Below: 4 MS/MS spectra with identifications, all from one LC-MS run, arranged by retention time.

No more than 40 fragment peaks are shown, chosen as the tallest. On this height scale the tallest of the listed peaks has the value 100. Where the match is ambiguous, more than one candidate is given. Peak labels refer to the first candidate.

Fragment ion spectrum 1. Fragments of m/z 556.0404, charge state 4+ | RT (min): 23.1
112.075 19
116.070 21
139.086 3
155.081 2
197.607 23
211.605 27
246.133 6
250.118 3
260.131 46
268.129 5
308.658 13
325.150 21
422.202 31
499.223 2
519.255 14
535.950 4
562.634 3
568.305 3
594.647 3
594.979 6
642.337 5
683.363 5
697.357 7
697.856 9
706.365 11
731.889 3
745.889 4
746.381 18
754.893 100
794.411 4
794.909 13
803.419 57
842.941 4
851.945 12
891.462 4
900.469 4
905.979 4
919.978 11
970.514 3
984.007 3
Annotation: 116.070 = y1 | 642.337 = y12(2+) | 706.365 = y13(2+) | 754.893 = y14(2+) | 803.419 = y15(2+) | 535.950 = y15(3+) | 851.945 = y16(2+) | 568.305 = y16(3+) | 900.469 = y17(2+) | 268.129 = b2 | 325.150 = b3 | 422.202 = b4 | 519.255 = b5 | 697.856 = y13-NH3(2+) | 746.381 = y14-NH3(2+) | 794.909 = y15-NH3(2+) | 250.118 = b2-H2O | 112.075 = a1 | 155.081 = internal GP
Assignment: [Acetyl]-PQGPPPPPQGGRPHRPPQGQP, 90%
Theoretical neutral mass: 2220.1301 Da
Taxon: Homo sapiens

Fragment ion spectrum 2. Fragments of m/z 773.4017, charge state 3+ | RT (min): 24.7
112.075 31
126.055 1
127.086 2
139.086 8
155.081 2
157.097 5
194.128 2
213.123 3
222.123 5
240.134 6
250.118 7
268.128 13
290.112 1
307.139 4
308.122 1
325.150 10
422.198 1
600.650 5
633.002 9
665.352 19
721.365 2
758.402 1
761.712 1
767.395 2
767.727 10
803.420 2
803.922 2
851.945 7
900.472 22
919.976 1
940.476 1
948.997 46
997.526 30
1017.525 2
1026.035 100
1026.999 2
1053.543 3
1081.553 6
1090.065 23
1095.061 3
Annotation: 213.123 = y2 | 803.420 = y15(2+) | 851.945 = y16(2+) | 900.472 = y17(2+) | 948.997 = y18(2+) | 997.526 = y19(2+) | 665.352 = y19(3+) | 1026.035 = y20(2+) | 1090.065 = y21(2+) | 268.128 = b2 | 325.150 = b3 | 422.198 = b4 | 1053.543 = b20(2+) | 1017.525 = y20-NH3(2+) | 1081.553 = y21-NH3(2+) | 250.118 = b2-H2O | 307.139 = b3-H2O | 308.122 = b3-NH3 | 112.075 = a1 | 240.134 = a2 | 767.395 = precursor-H2O(3+) | 767.727 = precursor-NH3(3+) | 127.086 = internal GP-CO | 155.081 = internal GP | 803.922 = y15(2+) iso1
Assignment: [Acetyl]-PQGPPPPPQGGRPHRPPQGQPP, 90%
Theoretical neutral mass: 2317.1828 Da
Taxon: Homo sapiens

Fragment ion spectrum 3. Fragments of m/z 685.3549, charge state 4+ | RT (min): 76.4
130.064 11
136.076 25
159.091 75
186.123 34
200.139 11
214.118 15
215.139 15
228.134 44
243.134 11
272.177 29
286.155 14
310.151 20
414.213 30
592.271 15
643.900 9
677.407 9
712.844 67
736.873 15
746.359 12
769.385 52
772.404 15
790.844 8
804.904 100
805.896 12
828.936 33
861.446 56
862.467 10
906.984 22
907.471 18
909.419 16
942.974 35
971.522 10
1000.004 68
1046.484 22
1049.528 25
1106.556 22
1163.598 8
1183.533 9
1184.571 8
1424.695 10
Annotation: 310.151 = y3 | 746.359 = y7 | 909.419 = y8 | 1046.484 = y9 | 1183.533 = y10 | 592.271 = y10(2+) | 1424.695 = y13 | 712.844 = y13(2+) | 769.385 = y14(2+) | 804.904 = y15(2+) | 861.446 = y16(2+) | 942.974 = y17(2+) | 1000.004 = y18(2+) | 1049.528 = y19(2+) | 1106.556 = y20(2+) | 228.134 = b3 | 414.213 = b4 | 906.984 = b17-NH3(2+) | 200.139 = a3 | 186.123 = internal NV-CO | 214.118 = internal NV | 215.139 = internal LE-CO | 243.134 = internal LE | 286.155 = internal VW | 136.076 = imm. Y | 159.091 = imm. W
Assignment: GAVWLNVNYLALGALHHYGHLEGPH, 99%
Theoretical neutral mass: 2737.3877 Da
Taxon: Homo sapiens

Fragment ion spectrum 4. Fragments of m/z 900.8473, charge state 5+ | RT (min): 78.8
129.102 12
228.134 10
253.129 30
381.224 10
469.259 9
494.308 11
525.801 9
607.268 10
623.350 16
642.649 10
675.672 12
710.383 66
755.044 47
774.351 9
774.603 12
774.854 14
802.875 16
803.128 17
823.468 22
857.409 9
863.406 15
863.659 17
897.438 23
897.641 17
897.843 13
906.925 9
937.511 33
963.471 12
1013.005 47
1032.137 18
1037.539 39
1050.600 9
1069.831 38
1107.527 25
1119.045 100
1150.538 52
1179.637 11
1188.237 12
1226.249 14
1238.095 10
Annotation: 253.129 = y2 | 381.224 = y3 | 494.308 = y4 | 623.350 = y5 | 710.383 = y6 | 823.468 = y7 | 937.511 = y8 | 469.259 = y8(2+) | 1050.600 = y9 | 525.801 = y9(2+) | 1179.637 = y10 | 755.044 = y19(3+) | 1238.095 = y21(2+) | 857.409 = b8 | 906.925 = b16(2+) | 963.471 = b17(2+) | 642.649 = b17(3+) | 1013.005 = b18(2+) | 675.672 = b18(3+) | 1119.045 = b20(2+) | 1032.137 = b27(3+) | 1069.831 = b28(3+) | 1107.527 = b29(3+) | 1150.538 = b30(3+) | 1188.237 = b31(3+) | 1226.249 = b32(3+) | 228.134 = internal NL
Assignment: TGREDIANLADEFKDHLVPDPGC[Carbamidomethyl]HYDQLIEINLSELKPH selected as M+1, 90%
Theoretical neutral mass: 4498.1863 Da
Taxon: Homo sapiens

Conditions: Sample origin: Homo sapiens. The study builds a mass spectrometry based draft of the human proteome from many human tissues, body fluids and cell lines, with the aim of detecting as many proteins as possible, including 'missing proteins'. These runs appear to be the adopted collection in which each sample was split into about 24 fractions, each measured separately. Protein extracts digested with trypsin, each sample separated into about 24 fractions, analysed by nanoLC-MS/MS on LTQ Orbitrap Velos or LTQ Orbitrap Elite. The spectra were recorded with HCD fragmentation.